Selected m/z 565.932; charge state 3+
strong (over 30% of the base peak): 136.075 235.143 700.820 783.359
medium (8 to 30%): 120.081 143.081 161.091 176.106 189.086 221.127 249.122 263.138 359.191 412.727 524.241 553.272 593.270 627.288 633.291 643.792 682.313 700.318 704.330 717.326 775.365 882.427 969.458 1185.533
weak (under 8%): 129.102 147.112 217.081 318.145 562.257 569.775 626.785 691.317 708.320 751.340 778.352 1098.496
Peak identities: a(2) (235.143), Imm-Y (136.075), y(7) (783.359), b(2) (263.138), y(3) (359.191), Imm-F (120.081), y(13)++ (717.326), y(9) (969.458), y(11) (1185.533), int(FT-CO) (221.127), int(TS-CO) (161.091), y(5) (553.272), y(11)++ (593.270), y(12)++ (643.792), int(TS) (189.086), y(8) (882.427), int(FT) (249.122), y(6) (682.313), y(1) (147.112), y(10) (1098.496), y(13)-H2O++ (708.320), y(1)-H2O (129.102), int(SE) (217.081)
Leading candidate: YVFTSESVTEGHPDK - 99%
Molecular formula: C75H110N18O27; Backbone bonds with an ion: 11 of 14; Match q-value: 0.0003; Residues whose order the peaks leave open: Y1-V2, G11-H12, P13-D14

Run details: Recorded for this sample: organism: Synechococcus; treatment: cyanophage infection. The proteins were cleaved with trypsin. The mass spectrometer used was Q Exactive, with HCD as the fragmentation method.